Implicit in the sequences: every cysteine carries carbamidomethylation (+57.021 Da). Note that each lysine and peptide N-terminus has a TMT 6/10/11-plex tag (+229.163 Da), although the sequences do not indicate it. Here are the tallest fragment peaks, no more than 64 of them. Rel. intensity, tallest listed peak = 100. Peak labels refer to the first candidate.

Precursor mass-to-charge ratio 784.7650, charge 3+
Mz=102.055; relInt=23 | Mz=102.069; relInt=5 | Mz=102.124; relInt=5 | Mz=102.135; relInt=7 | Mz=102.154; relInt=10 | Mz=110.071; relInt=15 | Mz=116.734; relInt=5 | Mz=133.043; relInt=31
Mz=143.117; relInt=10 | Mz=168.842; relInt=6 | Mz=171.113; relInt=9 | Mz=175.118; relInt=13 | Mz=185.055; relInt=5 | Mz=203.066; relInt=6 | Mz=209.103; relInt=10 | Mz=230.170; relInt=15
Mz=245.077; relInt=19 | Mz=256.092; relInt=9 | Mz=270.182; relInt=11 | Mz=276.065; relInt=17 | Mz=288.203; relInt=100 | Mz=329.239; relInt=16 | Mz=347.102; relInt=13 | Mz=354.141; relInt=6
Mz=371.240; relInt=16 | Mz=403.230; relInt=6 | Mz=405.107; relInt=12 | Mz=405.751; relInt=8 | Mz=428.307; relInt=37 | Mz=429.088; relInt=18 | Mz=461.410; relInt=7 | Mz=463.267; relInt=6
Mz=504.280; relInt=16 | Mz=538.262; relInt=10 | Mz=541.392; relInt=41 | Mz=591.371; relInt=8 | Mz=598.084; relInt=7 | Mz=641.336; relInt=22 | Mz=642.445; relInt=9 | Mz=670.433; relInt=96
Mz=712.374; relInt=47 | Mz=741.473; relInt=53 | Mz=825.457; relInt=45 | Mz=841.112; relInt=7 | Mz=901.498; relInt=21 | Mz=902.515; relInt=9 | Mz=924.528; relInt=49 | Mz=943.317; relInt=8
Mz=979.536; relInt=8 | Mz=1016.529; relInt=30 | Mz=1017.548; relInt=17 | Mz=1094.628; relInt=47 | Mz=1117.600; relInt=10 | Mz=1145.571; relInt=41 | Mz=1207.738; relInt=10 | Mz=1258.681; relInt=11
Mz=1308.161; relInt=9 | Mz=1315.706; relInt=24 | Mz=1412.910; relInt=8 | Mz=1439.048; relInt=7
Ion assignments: 175.118 = y(1), 288.203 = y(2), 403.230 = y(3), 504.280 = y(4), 641.336 = y(5), 712.374 = y(6), 825.457 = y(7), 924.528 = y(8), 1094.628 = y(10), 329.239 = b(1), 428.307 = b(2), 541.392 = b(3), 670.433 = b(4), 741.473 = b(5), 901.498 = b(6), 1016.529 = b(7), 1145.571 = b(8), 143.117 = int LG-28, 171.113 = int LG, 209.103 = int AH, 245.077 = int DE, 270.182 = int GIV, 276.065 = int CD, 347.102 = int ACD, 354.141 = int HTD, 405.107 = int CDE, 102.055 = imm(E), 110.071 = imm(H), 133.043 = imm(C(cam)), 230.170 = tag ion
Peptide: VVIEACDELGIVLAHTDLR [0.99]
Modified residues: only the fixed ones; Elemental formula: C100[13C]4H175N26[15N]O32S; Calculated monoisotopic mass: 2351.2722 Da; Error: +0.4 ppm; Matched intensity: 76%; Bonds covered: 17 of 18; Neutral mass: 2351.273 Da

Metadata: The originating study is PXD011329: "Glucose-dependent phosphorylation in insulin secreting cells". The sample under study is from Rattus norvegicus. Recorded for this sample: strain: INS-1E; material: cell lysate; medium: Krebs-Ringer bicarbonate HEPES buffer; multiplexed conditions: high glucose 16.7 mM and low glucose 2.5 mM at 5, 30 and 60 min. For digestion, trypsin was used. The experiment used LTQ Orbitrap Elite as its mass spectrometer.